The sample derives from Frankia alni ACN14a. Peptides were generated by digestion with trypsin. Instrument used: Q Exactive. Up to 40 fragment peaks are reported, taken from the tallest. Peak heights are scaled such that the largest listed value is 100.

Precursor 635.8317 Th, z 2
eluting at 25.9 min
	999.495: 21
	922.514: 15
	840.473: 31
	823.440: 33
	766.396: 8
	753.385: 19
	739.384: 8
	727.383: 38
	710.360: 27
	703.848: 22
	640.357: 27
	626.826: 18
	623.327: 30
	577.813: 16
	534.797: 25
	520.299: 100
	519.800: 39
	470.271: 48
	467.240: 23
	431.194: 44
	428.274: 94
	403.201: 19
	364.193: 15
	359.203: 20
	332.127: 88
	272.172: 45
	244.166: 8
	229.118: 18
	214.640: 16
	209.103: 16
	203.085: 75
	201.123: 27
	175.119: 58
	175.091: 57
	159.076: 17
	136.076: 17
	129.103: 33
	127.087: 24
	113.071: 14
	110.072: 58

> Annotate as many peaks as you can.
428.274 [y3]; 332.127 [b3]; 203.085 [b2]; 175.119 [y1]; 175.091 [a2]; 470.271 [y8 2+]; 272.172 [y2]; 431.194 [b4]; 727.383 [y6]; 823.440 [y7-NH3]; 840.473 [y7]; 623.327 [y5-NH3]; 201.123 [LS internal]; 640.357 [y5]; 710.360 [b7-H2O]; 534.797 [y9 2+]; 999.495 [b9]; 403.201 [a4]; 626.826 [precursor-H2O 2+]; 229.118 [EV internal]; 364.193 [y6 2+]; 922.514 [y8-NH3]

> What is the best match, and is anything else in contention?
AMEVLSPDRPR (99%)

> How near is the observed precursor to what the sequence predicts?
That is an error of -0.9 ppm, since the calculated m/z is 635.8323.

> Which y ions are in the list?
y1, y2, y3, y5, y6, y7, y8 and y9.

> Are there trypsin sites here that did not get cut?
It has none.